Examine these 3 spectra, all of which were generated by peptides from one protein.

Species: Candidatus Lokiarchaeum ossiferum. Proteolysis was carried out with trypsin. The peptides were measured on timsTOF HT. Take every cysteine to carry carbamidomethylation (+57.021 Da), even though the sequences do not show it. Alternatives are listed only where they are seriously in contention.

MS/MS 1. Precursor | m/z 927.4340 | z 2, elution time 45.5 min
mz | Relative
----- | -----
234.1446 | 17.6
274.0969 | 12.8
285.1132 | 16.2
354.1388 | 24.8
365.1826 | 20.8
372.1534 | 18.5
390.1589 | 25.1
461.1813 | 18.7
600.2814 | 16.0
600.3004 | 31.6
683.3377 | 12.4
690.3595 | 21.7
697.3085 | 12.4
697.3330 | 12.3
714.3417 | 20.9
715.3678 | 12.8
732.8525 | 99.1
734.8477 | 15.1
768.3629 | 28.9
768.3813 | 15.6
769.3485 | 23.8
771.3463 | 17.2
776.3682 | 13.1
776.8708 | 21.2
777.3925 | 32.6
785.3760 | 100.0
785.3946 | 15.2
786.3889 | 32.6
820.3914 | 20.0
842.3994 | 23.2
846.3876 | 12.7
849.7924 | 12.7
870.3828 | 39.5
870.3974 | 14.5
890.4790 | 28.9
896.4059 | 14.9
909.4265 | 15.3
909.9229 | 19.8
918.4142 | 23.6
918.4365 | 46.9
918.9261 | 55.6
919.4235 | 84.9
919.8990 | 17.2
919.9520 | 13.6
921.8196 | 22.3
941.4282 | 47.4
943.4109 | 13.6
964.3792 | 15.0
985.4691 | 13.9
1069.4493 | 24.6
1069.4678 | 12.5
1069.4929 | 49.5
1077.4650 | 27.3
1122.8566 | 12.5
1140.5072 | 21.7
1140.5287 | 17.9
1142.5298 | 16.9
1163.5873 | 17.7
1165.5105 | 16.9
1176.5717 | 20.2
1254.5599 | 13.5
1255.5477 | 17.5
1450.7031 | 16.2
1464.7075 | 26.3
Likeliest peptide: AGSSSPLNAGAATCMLMSK [confident, 99%]
Labelled peaks: [(785.38, "b9+"), (732.85, "y14++"), (919.42, "precursor-NH3++ 13C"), (918.93, "precursor-NH3++"), (1069.49, "y10+"), (941.43, "y8+"), (918.44, "precursor-H2O++"), (870.38, "y7+"), (600.30, "b7+"), (768.36, "b9-NH3+"), (1464.71, "y14+"), (390.16, "b5+"), (769.35, "y6+"), (842.40, "b10+"), (776.87, "y15++ 13C"), (714.34, "b8+"), (365.18, "y3+"), (372.15, "b5-H2O+"), (1140.53, "y11+"), (234.14, "y2+"), (896.41, "b11-NH3+"), (1254.56, "y12+"), (776.37, "y15++"), (697.31, "b8-NH3+")]

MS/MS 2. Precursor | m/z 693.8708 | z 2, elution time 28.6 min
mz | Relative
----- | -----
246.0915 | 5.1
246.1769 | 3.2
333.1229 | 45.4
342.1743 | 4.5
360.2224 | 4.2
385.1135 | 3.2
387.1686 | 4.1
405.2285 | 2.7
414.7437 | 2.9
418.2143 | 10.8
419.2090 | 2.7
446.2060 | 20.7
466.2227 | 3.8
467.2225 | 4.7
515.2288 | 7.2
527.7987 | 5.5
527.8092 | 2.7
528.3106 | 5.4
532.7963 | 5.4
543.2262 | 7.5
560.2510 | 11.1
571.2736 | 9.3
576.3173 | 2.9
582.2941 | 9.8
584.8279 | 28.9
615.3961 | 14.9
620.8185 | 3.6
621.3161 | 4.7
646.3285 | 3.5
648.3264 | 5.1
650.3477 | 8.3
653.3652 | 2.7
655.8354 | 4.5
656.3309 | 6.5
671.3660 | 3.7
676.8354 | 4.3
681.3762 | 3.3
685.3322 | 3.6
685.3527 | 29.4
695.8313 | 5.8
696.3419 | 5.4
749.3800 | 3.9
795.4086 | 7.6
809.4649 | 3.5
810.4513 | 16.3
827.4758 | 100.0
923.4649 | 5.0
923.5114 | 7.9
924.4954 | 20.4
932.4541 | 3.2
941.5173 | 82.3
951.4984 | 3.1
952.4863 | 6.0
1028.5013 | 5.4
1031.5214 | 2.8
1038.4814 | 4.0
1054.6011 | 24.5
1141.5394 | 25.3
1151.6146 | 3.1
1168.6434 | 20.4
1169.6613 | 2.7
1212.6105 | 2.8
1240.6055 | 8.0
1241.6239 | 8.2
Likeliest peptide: SMNINPDRVNVK [fairly confident, 90%]
Labelled peaks: [(827.48, "y7+"), (941.52, "y8+"), (333.12, "b3+"), (685.35, "precursor-NH3++"), (584.83, "y10++"), (1141.54, "b10+"), (1054.60, "y9+"), (446.21, "b4+"), (1168.64, "y10+"), (924.50, "y8-NH3+"), (810.45, "y7-NH3+"), (615.40, "y5+"), (560.25, "b5+"), (418.21, "a4+"), (571.27, "b10++"), (650.35, "y11++"), (1240.61, "b11+"), (923.51, "y8-H2O+"), (543.23, "b5-NH3+"), (527.80, "y9++"), (246.09, "internal MN"), (621.32, "b11++ 13C"), (360.22, "y3+"), (620.82, "b11++"), (809.46, "y7-H2O+"), (246.18, "y2+"), (1151.61, "y10-NH3+"), (576.32, "y10-NH3++"), (1212.61, "a11+"), (405.23, "y7-H2O++")]

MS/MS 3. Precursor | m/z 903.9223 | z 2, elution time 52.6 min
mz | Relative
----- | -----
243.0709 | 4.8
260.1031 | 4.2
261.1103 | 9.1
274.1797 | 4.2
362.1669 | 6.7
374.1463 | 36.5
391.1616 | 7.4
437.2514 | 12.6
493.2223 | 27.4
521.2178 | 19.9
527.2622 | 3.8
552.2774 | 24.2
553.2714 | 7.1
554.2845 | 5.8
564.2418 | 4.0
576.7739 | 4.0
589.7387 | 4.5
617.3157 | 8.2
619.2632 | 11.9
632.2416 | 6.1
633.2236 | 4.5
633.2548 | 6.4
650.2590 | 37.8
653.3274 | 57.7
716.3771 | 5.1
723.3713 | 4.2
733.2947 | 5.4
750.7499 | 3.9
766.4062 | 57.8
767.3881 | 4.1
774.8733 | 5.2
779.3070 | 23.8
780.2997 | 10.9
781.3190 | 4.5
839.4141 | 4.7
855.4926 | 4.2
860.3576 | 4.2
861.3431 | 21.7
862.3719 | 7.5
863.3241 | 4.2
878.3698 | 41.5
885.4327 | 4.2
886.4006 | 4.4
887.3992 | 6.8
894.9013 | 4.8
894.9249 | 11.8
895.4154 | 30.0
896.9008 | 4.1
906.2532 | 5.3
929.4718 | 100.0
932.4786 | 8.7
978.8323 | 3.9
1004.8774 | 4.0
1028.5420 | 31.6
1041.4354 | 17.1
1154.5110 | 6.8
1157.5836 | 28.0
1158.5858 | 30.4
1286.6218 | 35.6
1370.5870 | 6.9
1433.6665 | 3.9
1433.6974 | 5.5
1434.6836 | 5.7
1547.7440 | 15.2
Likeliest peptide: MQNFEEVYLTDYVR [confident, 99%]
Labelled peaks: [(929.47, "y7+"), (766.41, "y6+"), (653.33, "y5+"), (878.37, "b7+"), (650.26, "b5+"), (374.15, "b3+"), (1286.62, "y10+"), (1028.54, "y8+"), (1158.59, "y9+ 13C"), (895.42, "precursor-NH3++"), (1157.58, "y9+"), (493.22, "a4+"), (552.28, "y4+"), (779.31, "b6+"), (861.34, "b7-NH3+"), (521.22, "b4+"), (1041.44, "b8+"), (1547.74, "y12+"), (437.25, "y3+"), (894.92, "precursor-H2O++"), (391.16, "internal NFE"), (1370.59, "b11+"), (1154.51, "b9+"), (632.24, "b5-H2O+"), (1433.70, "y11+"), (633.22, "b5-NH3+"), (860.36, "b7-H2O+"), (260.10, "b2+")]

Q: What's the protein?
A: 3-ketoacyl-CoA thiolase (NEF87_001314, A0ABY6HRC0).

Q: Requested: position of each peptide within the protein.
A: MQNFEEVYLTDYVR (1-14), AGSSSPLNAGAATCMLMSK (286-304), SMNINPDRVNVK (372-383).

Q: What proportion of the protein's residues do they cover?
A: That is 45 of 437 residues, so 10%.